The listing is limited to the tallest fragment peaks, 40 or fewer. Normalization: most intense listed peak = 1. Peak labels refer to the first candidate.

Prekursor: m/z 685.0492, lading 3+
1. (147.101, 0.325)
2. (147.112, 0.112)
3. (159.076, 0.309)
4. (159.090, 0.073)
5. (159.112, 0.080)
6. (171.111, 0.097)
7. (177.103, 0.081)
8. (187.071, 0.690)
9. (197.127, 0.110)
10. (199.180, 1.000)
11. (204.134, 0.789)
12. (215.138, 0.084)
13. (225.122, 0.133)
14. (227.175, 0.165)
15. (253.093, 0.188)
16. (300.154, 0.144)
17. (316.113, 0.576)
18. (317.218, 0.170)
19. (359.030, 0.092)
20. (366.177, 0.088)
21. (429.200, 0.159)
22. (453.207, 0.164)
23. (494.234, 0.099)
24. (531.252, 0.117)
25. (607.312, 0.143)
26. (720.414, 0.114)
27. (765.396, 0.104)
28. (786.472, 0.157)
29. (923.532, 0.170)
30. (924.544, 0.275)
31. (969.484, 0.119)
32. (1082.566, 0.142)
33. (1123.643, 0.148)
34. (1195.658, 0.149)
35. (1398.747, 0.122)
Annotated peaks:
y1+ +K 147.112
y2+ +G 204.134
y3+ +L 317.218
y3++ 159.112
y7+ 786.472
y8+ +H 923.532
y10+ +SL 1123.643
b2+ +IL 227.175
a2+ 199.180
int. LGE 300.154
int. GEE 316.113
int. LHD 366.177
int. LGEE 429.200
int. SLHD 453.207
int. HDLQ 494.234
Plausible peptides:
  ILGEELGFASLHDLQLLGK (0.90)
Chemical formula: C94H153N23O28
Matched intensity: 54%
Cleavages seen: 7 of 18
Protein match: Apolipoprotein B-100 (APOB, P04114)
Protein positions: 779-797

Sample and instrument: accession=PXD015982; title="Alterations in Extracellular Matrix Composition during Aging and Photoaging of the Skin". Sample source (organism): Homo sapiens. Experimental condition: material: skin, hip; extract: cellular fraction (NaCl/CHAPS). Digestion: trypsin. For these measurements the instrument was LTQ Orbitrap Velos.